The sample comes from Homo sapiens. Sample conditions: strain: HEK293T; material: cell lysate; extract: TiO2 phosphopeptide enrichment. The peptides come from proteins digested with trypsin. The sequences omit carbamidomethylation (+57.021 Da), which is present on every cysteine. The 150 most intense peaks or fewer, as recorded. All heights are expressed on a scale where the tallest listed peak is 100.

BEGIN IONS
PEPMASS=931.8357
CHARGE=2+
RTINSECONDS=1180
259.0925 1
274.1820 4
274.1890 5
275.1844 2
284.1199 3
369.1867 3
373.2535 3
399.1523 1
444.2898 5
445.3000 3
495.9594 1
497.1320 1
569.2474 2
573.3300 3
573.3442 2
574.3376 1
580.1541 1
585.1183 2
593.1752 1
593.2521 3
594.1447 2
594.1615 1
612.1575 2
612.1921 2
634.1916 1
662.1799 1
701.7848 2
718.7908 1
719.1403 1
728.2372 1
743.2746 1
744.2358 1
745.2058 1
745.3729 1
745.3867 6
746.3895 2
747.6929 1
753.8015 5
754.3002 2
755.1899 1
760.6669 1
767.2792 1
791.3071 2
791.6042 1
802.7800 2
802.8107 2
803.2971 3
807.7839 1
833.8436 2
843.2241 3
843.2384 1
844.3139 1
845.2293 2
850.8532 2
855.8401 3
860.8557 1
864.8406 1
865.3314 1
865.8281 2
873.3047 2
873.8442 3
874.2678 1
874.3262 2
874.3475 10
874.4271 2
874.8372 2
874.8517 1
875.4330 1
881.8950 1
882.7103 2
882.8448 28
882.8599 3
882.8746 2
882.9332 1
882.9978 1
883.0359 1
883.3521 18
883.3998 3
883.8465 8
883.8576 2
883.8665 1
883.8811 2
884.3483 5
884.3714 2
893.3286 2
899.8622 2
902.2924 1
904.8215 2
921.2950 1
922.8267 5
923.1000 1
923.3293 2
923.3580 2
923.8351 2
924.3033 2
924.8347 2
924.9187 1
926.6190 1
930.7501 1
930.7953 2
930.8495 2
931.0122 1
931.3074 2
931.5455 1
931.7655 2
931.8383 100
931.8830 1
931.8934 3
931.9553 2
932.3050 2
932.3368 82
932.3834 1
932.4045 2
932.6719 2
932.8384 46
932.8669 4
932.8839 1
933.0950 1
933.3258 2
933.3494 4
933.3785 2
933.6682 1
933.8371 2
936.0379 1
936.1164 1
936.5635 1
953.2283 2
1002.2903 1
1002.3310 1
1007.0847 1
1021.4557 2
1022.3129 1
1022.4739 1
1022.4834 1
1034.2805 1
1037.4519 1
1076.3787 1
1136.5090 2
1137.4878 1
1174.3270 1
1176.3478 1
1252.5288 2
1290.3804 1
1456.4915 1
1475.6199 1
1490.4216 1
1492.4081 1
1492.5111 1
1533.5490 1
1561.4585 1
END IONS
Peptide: EEAS[+79.9663]DDDM[+15.9949]EGDEAVVR - 0.99
PTMs: phosphorylation on S4 and oxidation on M8; Molecular formula: C68H108N19O38PS; Theoretical neutral mass: 1861.6561 Da; Cleavages seen: 12 of 15; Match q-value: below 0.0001; Organism: Homo sapiens; Neutral mass: 1861.657 Da
Fragment matches:
mz,ion
259.09,b2+
274.19,y2+
373.25,y3+
399.15,b4-H3PO4+
444.29,y4+
497.13,b4+
573.33,y5+
574.34,y5+ isotope
594.14,b5-H2O+
612.16,b5+
744.24,b7-H3PO4+
745.39,y7+
746.39,y7+ isotope
753.80,y14-H3PO4++
754.30,y14-H3PO4++ isotope
767.28,y13++
802.78,y14++
874.43,y8+
875.43,y8+ isotope
882.84,precursor-H3PO4++
922.83,precursor-H2O++
923.33,precursor-H2O++ isotope
923.84,precursor-H2O++ 2nd isotope
931.84,precursor++
1021.46,y9+
1136.51,y10+
1490.42,b13+
1533.55,y13+